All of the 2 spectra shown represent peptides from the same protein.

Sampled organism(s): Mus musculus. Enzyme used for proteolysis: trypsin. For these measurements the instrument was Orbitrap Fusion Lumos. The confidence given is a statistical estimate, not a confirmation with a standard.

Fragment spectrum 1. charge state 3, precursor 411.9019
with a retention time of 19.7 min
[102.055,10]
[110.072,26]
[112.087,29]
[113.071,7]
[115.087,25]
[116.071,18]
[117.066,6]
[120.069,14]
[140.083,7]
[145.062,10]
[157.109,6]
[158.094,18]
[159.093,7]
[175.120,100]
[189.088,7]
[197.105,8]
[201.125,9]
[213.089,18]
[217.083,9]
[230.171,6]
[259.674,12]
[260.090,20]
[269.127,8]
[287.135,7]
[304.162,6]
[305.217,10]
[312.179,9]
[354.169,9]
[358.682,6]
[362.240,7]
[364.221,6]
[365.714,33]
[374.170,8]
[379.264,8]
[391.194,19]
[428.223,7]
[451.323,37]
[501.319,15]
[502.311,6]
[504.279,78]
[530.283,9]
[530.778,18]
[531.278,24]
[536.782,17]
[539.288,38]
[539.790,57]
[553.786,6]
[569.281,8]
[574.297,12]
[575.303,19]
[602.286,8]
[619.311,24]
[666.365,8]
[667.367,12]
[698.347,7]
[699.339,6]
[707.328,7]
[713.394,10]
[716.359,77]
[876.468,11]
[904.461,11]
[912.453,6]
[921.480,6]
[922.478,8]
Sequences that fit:
  [TMTpro]-GRPDISER - 99%
Ion assignments:
[102.055,10] (immonium E)
[110.072,26] (?)
[112.087,29] (immonium R-NH3)
[113.071,7] (?)
[115.087,25] (?)
[116.071,18] (?)
[117.066,6] (?)
[120.069,14] (?)
[140.083,7] (?)
[145.062,10] (?)
[157.109,6] (y1-H2O)
[158.094,18] (y1-NH3)
[159.093,7] (?)
[175.120,100] (y1)
[189.088,7] (int. SE-CO)
[197.105,8] (?)
[201.125,9] (int. IS)
[213.089,18] (int. PD)
[217.083,9] (int. SE)
[230.171,6] (?)
[259.674,12] (b2(2+))
[260.090,20] (?)
[269.127,8] (?)
[287.135,7] (y2-NH3)
[304.162,6] (y2)
[305.217,10] (cleaved tag)
[312.179,9] (?)
[354.169,9] (?)
[358.682,6] (y6(2+))
[362.240,7] (b1)
[364.221,6] (?)
[365.714,33] (b4(2+))
[374.170,8] (y3-NH3)
[379.264,8] (?)
[391.194,19] (y3)
[428.223,7] (y7-NH3(2+))
[451.323,37] (?)
[501.319,15] (?)
[502.311,6] (?)
[504.279,78] (y4)
[530.283,9] (?)
[530.778,18] (?)
[531.278,24] (?)
[536.782,17] (?)
[539.288,38] (?)
[539.790,57] (?)
[553.786,6] (?)
[569.281,8] (?)
[574.297,12] (?)
[575.303,19] (?)
[602.286,8] (y5-NH3)
[619.311,24] (y5)
[666.365,8] (?)
[667.367,12] (?)
[698.347,7] (y6-H2O)
[699.339,6] (y6-NH3)
[707.328,7] (?)
[713.394,10] (b4-NH3)
[716.359,77] (y6)
[876.468,11] (?)
[904.461,11] (?)
[912.453,6] (?)
[921.480,6] (?)
[922.478,8] (?)

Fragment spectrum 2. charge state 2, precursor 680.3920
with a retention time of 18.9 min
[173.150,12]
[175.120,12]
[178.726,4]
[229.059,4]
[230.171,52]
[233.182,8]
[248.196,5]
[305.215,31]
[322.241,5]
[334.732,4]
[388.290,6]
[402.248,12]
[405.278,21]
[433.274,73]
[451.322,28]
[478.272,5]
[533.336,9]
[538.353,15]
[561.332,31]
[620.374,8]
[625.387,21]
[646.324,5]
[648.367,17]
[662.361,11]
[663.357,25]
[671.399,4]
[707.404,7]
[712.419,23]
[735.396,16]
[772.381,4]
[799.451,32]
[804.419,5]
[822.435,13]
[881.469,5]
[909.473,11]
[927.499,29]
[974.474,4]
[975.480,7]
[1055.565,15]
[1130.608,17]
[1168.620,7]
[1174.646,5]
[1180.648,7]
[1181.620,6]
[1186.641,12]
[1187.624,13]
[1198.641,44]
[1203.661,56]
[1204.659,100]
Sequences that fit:
  [TMTpro]-QQSSSSK[TMTpro] - 99%
Ion assignments:
[173.150,12] (?)
[175.120,12] (?)
[178.726,4] (?)
[229.059,4] (?)
[230.171,52] (?)
[233.182,8] (?)
[248.196,5] (?)
[305.215,31] (cleaved tag)
[322.241,5] (?)
[334.732,4] (?)
[388.290,6] (?)
[402.248,12] (?)
[405.278,21] (a1)
[433.274,73] (b1)
[451.322,28] (y1)
[478.272,5] (?)
[533.336,9] (a2)
[538.353,15] (y2)
[561.332,31] (b2)
[620.374,8] (a3)
[625.387,21] (y3)
[646.324,5] (?)
[648.367,17] (b3)
[662.361,11] (?)
[663.357,25] (?)
[671.399,4] (?)
[707.404,7] (a4)
[712.419,23] (y4)
[735.396,16] (b4)
[772.381,4] (?)
[799.451,32] (y5)
[804.419,5] (b5-H2O)
[822.435,13] (b5)
[881.469,5] (?)
[909.473,11] (?)
[927.499,29] (?)
[974.474,4] (?)
[975.480,7] (?)
[1055.565,15] (?)
[1130.608,17] (?)
[1168.620,7] (?)
[1174.646,5] (?)
[1180.648,7] (?)
[1181.620,6] (?)
[1186.641,12] (?)
[1187.624,13] (?)
[1198.641,44] (?)
[1203.661,56] (?)
[1204.659,100] (?)

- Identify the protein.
  Disabled homolog 2-interacting protein (Dab2ip, Q3UHC7).

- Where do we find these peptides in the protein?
  GRPDISER (508-515), QQSSSSK (969-975).

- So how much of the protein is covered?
  Of the 1189 residues in the protein, the peptides cover 15, or 1%.